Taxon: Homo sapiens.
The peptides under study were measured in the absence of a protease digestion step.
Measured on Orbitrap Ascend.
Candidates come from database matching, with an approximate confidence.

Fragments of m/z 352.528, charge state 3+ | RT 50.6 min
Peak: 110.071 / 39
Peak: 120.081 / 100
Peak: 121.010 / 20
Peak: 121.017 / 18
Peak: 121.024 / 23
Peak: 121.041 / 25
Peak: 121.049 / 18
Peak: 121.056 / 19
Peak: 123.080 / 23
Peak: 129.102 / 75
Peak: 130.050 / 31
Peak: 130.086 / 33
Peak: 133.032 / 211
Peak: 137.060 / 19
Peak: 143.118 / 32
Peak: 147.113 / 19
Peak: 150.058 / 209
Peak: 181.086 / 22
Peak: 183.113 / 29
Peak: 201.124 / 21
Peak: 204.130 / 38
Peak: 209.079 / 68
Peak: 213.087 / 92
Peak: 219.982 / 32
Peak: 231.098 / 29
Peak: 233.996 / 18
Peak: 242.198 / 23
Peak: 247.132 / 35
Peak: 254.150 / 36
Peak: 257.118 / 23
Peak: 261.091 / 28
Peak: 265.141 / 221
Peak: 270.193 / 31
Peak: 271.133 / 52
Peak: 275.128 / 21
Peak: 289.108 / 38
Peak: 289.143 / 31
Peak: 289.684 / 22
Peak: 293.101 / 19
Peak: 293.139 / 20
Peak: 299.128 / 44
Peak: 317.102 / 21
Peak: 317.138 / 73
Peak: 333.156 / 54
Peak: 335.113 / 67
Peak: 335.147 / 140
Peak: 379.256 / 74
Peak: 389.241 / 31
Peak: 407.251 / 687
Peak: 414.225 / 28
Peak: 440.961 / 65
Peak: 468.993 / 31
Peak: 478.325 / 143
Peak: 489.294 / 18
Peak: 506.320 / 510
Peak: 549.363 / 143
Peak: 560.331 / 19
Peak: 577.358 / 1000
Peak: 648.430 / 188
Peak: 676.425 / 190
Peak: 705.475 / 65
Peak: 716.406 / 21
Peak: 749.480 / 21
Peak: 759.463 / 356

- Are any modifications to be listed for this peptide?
  None to report.

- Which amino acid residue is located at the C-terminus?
  M = methionine.

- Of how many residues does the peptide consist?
  The peptide is 9 residues long.

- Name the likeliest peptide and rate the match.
  1. RIHVAVTEM (99%)

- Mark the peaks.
  H immonium	110.071
y1+	150.058
VT-H2O internal	183.113
VT internal	201.124
b3++	204.130
TE-H2O internal	213.087
TE internal	231.098
a2+	242.198
y2-H2O+	261.091
b2+	270.193
a3+	379.256
b7++	389.241
b3+	407.251
a4+	478.325
b4-NH3+	489.294
b4+	506.320
a5+	549.363
b5-NH3+	560.331
b5+	577.358
a6+	648.430
b6+	676.425
b7-H2O+	759.463

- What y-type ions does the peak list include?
  y1.

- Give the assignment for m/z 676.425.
  Identity of m/z 676.425: b6+ - the first 6 residues (RIHVAV), charge 1+.

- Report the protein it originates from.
  ARF GTPase-activating protein GIT2 (GIT2, Q14161), residues 675 to 683.

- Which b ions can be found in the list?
  b2, b3, b4, b5, b6 and b7.